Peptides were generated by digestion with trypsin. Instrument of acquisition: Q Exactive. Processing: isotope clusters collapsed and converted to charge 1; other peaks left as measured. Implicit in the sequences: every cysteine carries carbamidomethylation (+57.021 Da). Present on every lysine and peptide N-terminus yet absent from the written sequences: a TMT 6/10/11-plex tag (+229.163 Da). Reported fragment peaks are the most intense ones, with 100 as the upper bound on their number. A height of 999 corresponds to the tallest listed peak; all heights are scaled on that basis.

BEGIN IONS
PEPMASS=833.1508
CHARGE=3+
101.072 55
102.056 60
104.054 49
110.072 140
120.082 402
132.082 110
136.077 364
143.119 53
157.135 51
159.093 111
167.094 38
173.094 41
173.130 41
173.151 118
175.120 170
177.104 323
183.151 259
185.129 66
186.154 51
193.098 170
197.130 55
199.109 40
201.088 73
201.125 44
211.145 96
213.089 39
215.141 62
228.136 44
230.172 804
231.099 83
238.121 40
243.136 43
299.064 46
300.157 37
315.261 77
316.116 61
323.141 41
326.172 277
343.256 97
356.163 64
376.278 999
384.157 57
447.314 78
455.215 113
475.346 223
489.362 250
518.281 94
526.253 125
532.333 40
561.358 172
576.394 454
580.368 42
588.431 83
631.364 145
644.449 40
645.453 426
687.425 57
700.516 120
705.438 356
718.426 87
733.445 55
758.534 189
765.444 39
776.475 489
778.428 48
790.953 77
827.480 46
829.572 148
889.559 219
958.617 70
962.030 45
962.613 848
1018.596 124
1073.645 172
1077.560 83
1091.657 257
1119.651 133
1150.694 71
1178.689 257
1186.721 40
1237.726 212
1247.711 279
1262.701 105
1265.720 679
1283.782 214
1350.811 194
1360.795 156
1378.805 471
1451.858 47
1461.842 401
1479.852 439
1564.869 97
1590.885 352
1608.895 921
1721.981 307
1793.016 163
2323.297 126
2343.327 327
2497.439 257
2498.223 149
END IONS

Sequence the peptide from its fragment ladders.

The 3+ precursor ion, m/z 833.1508, has neutral mass 2496.431 Da.

Take water plus a proton (19.018) as the start and read the y series from the C-terminus:
y1 376.278: +357.260 = K(+229.16)
y2 489.362: +113.084 = L/I
y3 576.394: +87.032 = S
y4 705.438: +129.044 = E
y5 776.475: +71.037 = A
y6 889.559: +113.084 = L/I
y7 1018.596: +129.037 = E
y8 1119.651: +101.055 = T
Intact peptide (MH+) less the final y ion: 1377.79 = an open gap

From the N-terminus, the b series, with one proton (1.007) as its origin:
b1 343.256: +342.249 = L/I with the terminal +229.16
b2 700.516: +357.260 = K(+229.16)
b4 962.613: +262.097 = a gap (could be D + F, or M + M, in either order)
b5 1091.657: +129.044 = E
b6 1178.689: +87.032 = S
b7 1265.720: +87.031 = S
b8 1378.805: +113.085 = L/I
b9 1479.852: +101.047 = T
b10 1608.895: +129.043 = E
b11 1721.981: +113.086 = L/I
b12 1793.016: +71.035 = A

Putting the steps together: LK<gap 262.097>ESSLTELAESLK. This is not a full sequence. L = Leu or Ile.

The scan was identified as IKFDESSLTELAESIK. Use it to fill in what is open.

FD weighs 262.095, for the gap of 262.097.
Total: 2496.430 Da calculated, 2496.431 Da from the precursor.

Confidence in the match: very high, 99%
Labelled peaks: 102.06 imm E; 120.08 imm F; 157.14 internal LA-CO; 173.09 internal AE-CO; 173.13 internal SL-CO; 185.13 internal LA; 197.13 internal LT-H2O; 201.09 internal AE; 201.13 internal SL; 213.09 internal TE-H2O; 215.14 internal LT; 230.17 tag ion; 231.10 internal TE; 243.14 internal EL; 315.26 a1; 343.26 b1; 376.28 y1; 489.36 y2; 576.39 y3; 687.43 y4-H2O; 700.52 b2; 705.44 y4; 776.48 y5; 827.48 precursor-NH3 3+; 829.57 b3-H2O; 889.56 y6; 962.61 b4; 1018.60 y7; 1073.65 b5-H2O; 1091.66 b5; 1119.65 y8; 1150.69 a6; 1178.69 b6; 1237.73 a7; 1247.71 b7-H2O; 1265.72 b7; 1350.81 a8; 1360.80 b8-H2O; 1378.81 b8; 1451.86 a9; 1461.84 b9-H2O; 1479.85 b9; 1590.89 b10-H2O; 1608.90 b10; 1721.98 b11; 1793.02 b12; 2497.44 precursor